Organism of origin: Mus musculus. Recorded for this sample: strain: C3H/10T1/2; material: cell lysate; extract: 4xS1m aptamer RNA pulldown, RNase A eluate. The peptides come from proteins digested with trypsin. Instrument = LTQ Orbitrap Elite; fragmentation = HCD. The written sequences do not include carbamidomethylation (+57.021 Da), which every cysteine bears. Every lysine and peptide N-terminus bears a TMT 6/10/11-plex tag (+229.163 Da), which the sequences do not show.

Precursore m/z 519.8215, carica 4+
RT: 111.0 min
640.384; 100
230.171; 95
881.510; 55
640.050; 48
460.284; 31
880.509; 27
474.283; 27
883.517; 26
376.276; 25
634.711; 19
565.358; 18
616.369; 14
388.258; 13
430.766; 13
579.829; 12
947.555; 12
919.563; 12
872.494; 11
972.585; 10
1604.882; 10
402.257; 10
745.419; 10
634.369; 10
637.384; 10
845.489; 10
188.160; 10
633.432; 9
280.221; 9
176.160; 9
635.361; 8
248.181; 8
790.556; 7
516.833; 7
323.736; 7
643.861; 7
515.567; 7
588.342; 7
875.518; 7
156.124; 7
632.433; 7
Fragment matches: 230.171 (cleaved tag), 376.276 (y1), 402.257 (b3^2+), 430.766 (b4^2+), 474.283 (b5^2+), 515.567 (precursor-NH3^4+), 516.833 (y5^2+), 565.358 (y6^2+), 579.829 (b7^2+), 637.384 (y8^2+), 643.861 (b8^2+), 745.419 (y10^2+), 790.556 (y3), 919.563 (a5), 947.555 (b5)
Candidate peptides:
1. KSEGSPNQGKK - secure, 99%
Molecular formula: C79[13C]16H162N20[15N]4O26
Error: +2.8 ppm
Explained intensity: 37%
Backbone bonds with an ion: 8 of 10
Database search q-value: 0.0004
Taxon: Mus musculus
Stretches of unproven order: S2-E3, G9-K10